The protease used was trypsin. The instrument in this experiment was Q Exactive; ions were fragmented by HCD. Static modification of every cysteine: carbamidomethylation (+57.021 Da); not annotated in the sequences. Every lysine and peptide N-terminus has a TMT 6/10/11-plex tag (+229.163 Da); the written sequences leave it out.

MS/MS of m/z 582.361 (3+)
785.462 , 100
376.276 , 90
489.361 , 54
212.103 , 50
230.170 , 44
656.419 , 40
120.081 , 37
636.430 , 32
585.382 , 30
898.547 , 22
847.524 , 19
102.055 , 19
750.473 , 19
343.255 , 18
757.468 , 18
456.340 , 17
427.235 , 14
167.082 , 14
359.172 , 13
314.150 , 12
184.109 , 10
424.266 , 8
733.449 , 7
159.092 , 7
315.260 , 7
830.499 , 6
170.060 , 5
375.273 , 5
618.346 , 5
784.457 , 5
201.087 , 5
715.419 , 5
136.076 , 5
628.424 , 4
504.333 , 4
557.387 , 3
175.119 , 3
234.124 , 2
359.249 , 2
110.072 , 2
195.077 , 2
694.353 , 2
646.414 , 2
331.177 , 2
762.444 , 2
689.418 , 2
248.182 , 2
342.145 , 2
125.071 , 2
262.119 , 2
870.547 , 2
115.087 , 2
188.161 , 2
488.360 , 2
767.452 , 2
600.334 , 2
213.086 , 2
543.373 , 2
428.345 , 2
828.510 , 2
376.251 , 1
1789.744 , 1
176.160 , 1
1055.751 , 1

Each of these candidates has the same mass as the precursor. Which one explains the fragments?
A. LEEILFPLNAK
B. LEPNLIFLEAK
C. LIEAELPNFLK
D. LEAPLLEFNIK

(C)
The b and y ion matches total 2 for A, 2 for B, 12 for C and 4 for D.

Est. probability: 0.99
Fragment assignments:
m/z 102.06: E immonium
m/z 120.08: F immonium
m/z 184.11: int(PN-CO)
m/z 201.09: int(EA)
m/z 212.10: int(PN)
m/z 230.17: tag ion
m/z 234.12: int(NF-CO)
m/z 262.12: int(NF)
m/z 315.26: a1
m/z 343.26: b1
m/z 359.17: int(PNF)
m/z 359.25: y1-NH3
m/z 376.28: y1
m/z 424.27: y5++
m/z 428.35: a2
m/z 456.34: b2
m/z 489.36: y2
m/z 557.39: a3
m/z 585.38: b3
m/z 628.42: a4
m/z 636.43: y3
m/z 656.42: b4
m/z 733.45: y4-NH3
m/z 750.47: y4
m/z 757.47: a5
m/z 767.45: b5-H2O
m/z 785.46: b5
m/z 830.50: y5-NH3
m/z 847.52: y5
m/z 870.55: a6
m/z 898.55: b6